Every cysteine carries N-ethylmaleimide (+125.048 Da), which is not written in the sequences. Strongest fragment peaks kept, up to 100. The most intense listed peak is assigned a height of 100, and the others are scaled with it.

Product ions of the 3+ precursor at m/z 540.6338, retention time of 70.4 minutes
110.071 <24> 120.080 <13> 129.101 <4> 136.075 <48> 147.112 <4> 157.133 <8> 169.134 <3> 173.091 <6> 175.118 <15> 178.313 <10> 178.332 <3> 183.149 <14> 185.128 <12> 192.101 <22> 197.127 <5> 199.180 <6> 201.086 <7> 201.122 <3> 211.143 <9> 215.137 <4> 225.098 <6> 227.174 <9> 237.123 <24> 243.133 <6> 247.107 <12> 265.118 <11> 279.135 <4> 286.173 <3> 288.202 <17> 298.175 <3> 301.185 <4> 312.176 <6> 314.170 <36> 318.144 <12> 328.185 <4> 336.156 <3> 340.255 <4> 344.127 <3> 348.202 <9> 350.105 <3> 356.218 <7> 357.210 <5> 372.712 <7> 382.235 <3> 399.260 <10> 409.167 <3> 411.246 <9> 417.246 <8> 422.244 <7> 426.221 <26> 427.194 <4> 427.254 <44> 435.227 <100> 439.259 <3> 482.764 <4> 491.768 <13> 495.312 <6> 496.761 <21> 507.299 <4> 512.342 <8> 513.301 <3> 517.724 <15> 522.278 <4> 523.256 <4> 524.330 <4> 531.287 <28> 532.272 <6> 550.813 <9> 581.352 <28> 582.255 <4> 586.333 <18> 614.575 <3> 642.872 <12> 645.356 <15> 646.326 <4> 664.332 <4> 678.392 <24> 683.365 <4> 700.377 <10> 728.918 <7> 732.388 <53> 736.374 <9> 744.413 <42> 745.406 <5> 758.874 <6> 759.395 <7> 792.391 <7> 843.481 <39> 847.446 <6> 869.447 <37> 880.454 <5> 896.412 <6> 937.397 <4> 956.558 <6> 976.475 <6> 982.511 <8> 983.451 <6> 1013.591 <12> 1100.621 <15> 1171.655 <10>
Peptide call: YTALASGIVYGIVHR
Confidence in the match: 0.99
Calculated monoisotopic mass: 1618.8831 Da | Precursor mass error: -2.2 ppm | Bonds covered: 14 of 14 | Observed mass: 1618.880 Da | Order taken from the database: none
Ions assigned: {"175.118": "y1 +R", "312.176": "y2 +H", "411.246": "y3 +V", "524.330": "y4 +I", "581.352": "y5 +G", "744.413": "y6 +Y", "372.712": "y6 2+", "843.481": "y7 +V", "422.244": "y7 2+", "956.558": "y8 +I", "1013.591": "y9 +G", "507.299": "y9 2+", "1100.621": "y10 +S", "550.813": "y10 2+", "1171.655": "y11 +A", "586.333": "y11 2+", "642.872": "y12 2+ +L", "678.392": "y13 2+ +A", "728.918": "y14 2+ +T", "265.118": "b2 +YT", "336.156": "b3 +A", "664.332": "b7", "247.107": "b2-H2O", "318.144": "b3-H2O", "646.326": "b7-H2O", "759.395": "b8-H2O", "237.123": "a2", "286.173": "internal TAL", "357.210": "internal TALA", "110.071": "imm(H)", "136.075": "imm(Y)"}

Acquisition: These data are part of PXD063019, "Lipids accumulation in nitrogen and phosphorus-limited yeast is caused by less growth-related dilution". The study covers Yarrowia lipolytica and Rhodotorula toruloides. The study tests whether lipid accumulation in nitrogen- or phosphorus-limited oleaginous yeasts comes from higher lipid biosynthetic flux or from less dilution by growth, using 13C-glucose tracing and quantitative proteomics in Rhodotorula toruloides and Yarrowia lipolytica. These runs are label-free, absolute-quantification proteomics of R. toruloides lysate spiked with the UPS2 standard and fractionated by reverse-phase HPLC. Conditions of this sample: strain: IFO0880; material: cells; method: label-free data-dependent acquisition, Orbitrap Fusion Lumos. The proteins were cleaved with trypsin. Fragmentation was done with HCD.